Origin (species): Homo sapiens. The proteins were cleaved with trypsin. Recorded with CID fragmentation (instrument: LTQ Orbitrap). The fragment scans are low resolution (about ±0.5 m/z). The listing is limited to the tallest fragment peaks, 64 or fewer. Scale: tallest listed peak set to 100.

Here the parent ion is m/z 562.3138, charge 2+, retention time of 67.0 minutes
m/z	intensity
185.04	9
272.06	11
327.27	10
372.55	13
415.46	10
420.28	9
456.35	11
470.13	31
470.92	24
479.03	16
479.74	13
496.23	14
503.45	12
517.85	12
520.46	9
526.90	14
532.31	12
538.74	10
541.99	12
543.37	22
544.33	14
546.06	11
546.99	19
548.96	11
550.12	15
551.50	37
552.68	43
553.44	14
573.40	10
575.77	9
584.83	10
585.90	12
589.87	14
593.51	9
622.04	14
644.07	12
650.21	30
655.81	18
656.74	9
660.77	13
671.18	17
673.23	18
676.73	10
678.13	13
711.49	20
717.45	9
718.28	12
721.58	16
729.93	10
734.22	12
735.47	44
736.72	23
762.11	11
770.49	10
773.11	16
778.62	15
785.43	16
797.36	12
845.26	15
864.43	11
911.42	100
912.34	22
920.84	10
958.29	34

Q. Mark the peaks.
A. 503.45 is y4 | 650.21 is y5 | 797.36 is y6 | 911.42 is y7 | 327.27 is b3 | 717.45 is b6-NH3 | 185.04 is a2 | 456.35 is b4-H2O or y7^2 | 912.34 is y7 iso1

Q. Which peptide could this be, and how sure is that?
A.
1. LVNFFLENK - firm

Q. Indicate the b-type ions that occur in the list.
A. b3.

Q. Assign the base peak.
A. The ion y7 gives the peak at m/z 911.42; it corresponds to the last 7 residues (NFFLENK), charge 1+.